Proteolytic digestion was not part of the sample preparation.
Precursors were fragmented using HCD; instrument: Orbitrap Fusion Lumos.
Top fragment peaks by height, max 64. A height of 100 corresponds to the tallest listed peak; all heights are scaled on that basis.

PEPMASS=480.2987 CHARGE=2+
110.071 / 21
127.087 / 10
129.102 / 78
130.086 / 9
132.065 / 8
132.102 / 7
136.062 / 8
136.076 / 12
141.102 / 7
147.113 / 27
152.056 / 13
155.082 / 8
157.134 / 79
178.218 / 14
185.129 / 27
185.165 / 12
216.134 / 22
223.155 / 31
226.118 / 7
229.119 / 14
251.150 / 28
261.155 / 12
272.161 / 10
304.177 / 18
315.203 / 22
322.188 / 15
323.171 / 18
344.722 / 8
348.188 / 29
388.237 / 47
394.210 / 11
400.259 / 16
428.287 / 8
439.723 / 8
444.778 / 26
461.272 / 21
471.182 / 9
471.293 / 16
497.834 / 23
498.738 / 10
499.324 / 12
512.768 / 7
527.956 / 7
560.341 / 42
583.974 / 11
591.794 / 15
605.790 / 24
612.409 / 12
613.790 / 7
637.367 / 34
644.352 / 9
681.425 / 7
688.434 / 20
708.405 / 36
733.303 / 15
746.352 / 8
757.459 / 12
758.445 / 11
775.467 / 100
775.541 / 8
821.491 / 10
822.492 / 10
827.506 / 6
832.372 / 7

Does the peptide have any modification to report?
Nope.

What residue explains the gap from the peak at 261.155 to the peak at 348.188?
For a gap of 87.033, the match is serine (S), with residue mass 87.032.

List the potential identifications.
ALSKVISNK
Match probability: 99%

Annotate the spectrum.
y7 775.467; a2 157.134; y1-H2O 129.102; y7^2 388.237; y5 560.341; y3 348.188; b2 185.129; y1 147.113; y8^2 444.778; internal SKV 315.203; internal SK 216.134; y4 461.272; y6 688.434; b4 400.259; precursor-H2O^2 471.293; y7-H2O 757.459; y2 261.155; b5 499.324; b6 612.409; y7-NH3 758.445; b3 272.161; y1-NH3 130.086; internal LSKV 428.287; y6^2 344.722; b7-H2O 681.425